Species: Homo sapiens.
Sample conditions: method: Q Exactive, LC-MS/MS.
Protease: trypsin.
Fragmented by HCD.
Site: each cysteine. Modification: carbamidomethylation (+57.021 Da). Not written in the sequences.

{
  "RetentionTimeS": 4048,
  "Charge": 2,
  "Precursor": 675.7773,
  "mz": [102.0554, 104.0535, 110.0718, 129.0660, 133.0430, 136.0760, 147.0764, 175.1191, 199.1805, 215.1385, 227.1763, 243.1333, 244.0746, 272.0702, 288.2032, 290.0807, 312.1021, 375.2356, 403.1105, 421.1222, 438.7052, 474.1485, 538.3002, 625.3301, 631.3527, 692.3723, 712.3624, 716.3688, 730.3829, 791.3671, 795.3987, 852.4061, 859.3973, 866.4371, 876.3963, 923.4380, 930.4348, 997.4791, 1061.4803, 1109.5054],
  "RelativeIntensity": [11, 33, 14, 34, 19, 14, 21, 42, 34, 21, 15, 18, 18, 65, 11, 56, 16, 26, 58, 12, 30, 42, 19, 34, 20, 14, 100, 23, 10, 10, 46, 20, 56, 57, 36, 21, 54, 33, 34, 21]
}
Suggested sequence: ECMAM(ox)SSYSLR, confident, 99%
Elemental formula: C53H87N15O20S3
Calculated mass: 1349.5414 Da
Mass error: -1.0 ppm
Species: Homo sapiens
Observed mass: 1349.540 Da
Stretches of unproven order: E1-C2
Peaks accounted for: 102.0554 [a1], 104.0535 [immonium M], 133.0430 [immonium C(cam)], 136.0760 [immonium Y], 175.1191 [y1], 272.0702 [b2-18], 288.2032 [y2], 290.0807 [b2], 375.2356 [y3], 403.1105 [b3-18], 421.1222 [b3], 474.1485 [b4-18], 538.3002 [y4], 625.3301 [y5], 712.3624 [y6], 795.3987 [y7-64], 859.3973 [y7], 866.4371 [y8-64], 930.4348 [y8], 997.4791 [y9-64], 1061.4803 [y9]